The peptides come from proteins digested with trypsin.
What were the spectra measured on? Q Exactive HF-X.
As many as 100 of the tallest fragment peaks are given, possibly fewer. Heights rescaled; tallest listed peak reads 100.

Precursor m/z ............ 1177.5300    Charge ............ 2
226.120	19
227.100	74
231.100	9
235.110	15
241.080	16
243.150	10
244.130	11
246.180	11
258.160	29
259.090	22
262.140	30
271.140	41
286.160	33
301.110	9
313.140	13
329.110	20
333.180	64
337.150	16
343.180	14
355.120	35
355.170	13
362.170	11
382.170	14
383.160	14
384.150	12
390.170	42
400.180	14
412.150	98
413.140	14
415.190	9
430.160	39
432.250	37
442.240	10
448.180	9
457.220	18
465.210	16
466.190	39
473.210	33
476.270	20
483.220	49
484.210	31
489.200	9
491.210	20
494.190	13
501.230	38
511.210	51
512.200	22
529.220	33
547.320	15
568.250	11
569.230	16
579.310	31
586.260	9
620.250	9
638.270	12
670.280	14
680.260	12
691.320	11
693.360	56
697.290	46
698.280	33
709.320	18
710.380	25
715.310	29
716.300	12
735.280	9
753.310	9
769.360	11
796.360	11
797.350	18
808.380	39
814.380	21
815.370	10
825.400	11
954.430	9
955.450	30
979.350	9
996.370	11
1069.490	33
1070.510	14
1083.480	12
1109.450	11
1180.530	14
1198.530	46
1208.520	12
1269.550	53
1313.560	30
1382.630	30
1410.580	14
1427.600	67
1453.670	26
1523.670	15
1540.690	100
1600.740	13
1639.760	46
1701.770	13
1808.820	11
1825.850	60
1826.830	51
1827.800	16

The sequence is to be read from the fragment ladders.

Precursor neutral mass is 2353.045 Da (m/z 1177.5300, charge state 2+).

y ladder (C-terminus first), start = water + proton (19.018):
y2 262.140: +243.122 = maybe D + K, or R + S; order not shown
y3 333.180: +71.040 = A
y4 432.250: +99.070 = V
y5 579.310: +147.060 = F
y6 693.360: +114.050 = N
y7 808.380: +115.020 = D
y8 955.450: +147.070 = F
y9 1069.490: +114.040 = N
y10 1198.530: +129.040 = E
y11 1313.560: +115.030 = D
y12 1427.600: +114.040 = N
y13 1540.690: +113.090 = L/I
y14 1639.760: +99.070 = V
y15 1825.850: +186.090 = W
Delta (MH+ - last y): 528.20 = an unassigned stretch

With a proton (1.007) as the starting point, the b ladder from the N-terminus reads:
b2 259.090: +258.083 = maybe E + E
b4 430.160: +171.070 = maybe G + N; order not shown
b5 529.220: +99.060 = V
b6 715.310: +186.090 = W
b7 814.380: +99.070 = V

From these steps alone: [258.083][171.070]VWVLNDENFDNFVA[243.122]. Mass does not tell L from I, so L stands for either.

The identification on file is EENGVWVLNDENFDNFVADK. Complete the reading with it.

258.083 Da is EE, whose residues add up to 258.085.
171.070 Da is NG, whose residues add up to 171.064.
243.122 Da is DK, whose residues add up to 243.122.
Total: 2353.050 Da calculated, 2353.045 Da from the precursor.

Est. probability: 99%
Peak assignments: 231.10: a2; 241.08: b2-H2O; 244.13: y2-H2O; 259.09: b2; 262.14: y2; 271.14: NGV internal; 333.18: y3; 355.12: b3-H2O; 400.18: ENGV internal; 412.15: b4-H2O; 430.16: b4; 432.25: y4; 457.22: NGVW internal; 501.23: a5; 511.21: b5-H2O; 512.20: b5-NH3; 529.22: b5; 579.31: y5; 693.36: y6; 697.29: b6-H2O; 698.28: b6-NH3; 715.31: b6; 796.36: b7-H2O; 797.35: b7-NH3; 808.38: y7; 814.38: b7; 954.43: y16-NH3^2+; 955.45: y8; 1069.49: y9; 1180.53: y10-H2O; 1198.53: y10; 1313.56: y11; 1410.58: y12-NH3; 1427.60: y12; 1523.67: y13-NH3; 1540.69: y13; 1639.76: y14; 1808.82: y15-NH3; 1825.85: y15